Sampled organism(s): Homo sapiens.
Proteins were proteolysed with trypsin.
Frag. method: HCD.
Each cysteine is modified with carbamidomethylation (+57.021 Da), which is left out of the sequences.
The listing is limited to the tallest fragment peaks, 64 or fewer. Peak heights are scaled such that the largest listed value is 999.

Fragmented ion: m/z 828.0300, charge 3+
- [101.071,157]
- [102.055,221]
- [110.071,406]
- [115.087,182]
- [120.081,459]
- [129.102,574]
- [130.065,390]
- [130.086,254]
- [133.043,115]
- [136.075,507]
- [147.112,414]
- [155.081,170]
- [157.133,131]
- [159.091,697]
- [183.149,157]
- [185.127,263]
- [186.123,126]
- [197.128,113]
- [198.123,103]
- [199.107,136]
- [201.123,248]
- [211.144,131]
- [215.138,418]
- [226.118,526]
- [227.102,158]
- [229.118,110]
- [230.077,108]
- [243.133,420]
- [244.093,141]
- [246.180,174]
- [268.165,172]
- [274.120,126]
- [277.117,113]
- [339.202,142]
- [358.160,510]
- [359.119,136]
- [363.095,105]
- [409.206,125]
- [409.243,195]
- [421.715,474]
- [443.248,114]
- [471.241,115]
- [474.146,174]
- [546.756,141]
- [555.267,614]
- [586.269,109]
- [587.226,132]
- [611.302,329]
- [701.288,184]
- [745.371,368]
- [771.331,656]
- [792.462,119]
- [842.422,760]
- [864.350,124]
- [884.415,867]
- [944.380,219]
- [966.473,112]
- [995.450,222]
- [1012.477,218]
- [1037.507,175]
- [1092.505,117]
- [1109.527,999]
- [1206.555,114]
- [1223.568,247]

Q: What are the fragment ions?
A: 101.071 (immonium Q) | 102.055 (immonium E) | 129.102 (y1-H2O+) | 130.086 (y1-NH3+) | 133.043 (immonium C(cam)) | 136.075 (immonium Y) | 147.112 (y1+) | 159.091 (immonium W) | 198.123 (internal PQ-CO) | 201.123 (internal DI-CO) | 215.138 (a2+) | 226.118 (internal PQ) | 229.118 (internal DI) | 230.077 (internal DN) | 243.133 (b2+) | 244.093 (internal NE) | 246.180 (y2+) | 274.120 (internal LC) | 339.202 (internal PQL) | 358.160 (b3+) | 359.119 (internal DNE) | 363.095 (internal CSD) | 409.243 (y3+) | 443.248 (a4+) | 471.241 (b4+) | 474.146 (internal DNED) | 546.756 (y9-NH3++) | 555.267 (y9++) | 586.269 (b5+) | 611.302 (y5+) | 701.288 (internal PQLCSD) | 771.331 (y6+) | 884.415 (y7+) | 944.380 (b8+) | 995.450 (y8-NH3+) | 1012.477 (y8+) | 1092.505 (y9-NH3+) | 1109.527 (y9+) | 1223.568 (y10+)

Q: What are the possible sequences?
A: IEDIDNEDWENPQLCSDYVK
Estimated probability: 0.99
Could also be: none close

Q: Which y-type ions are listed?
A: y1, y2, y3, y5, y6, y7, y8, y9 and y10.

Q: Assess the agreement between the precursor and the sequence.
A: Against the calculated m/z of 828.0287, the error is +1.6 ppm.

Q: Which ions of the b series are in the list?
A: b2, b3, b4, b5 and b8.

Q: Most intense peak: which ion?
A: Ion: y9+. m/z: 1109.527. Corresponds to the last 9 residues (PQLCSDYVK), charge 1+.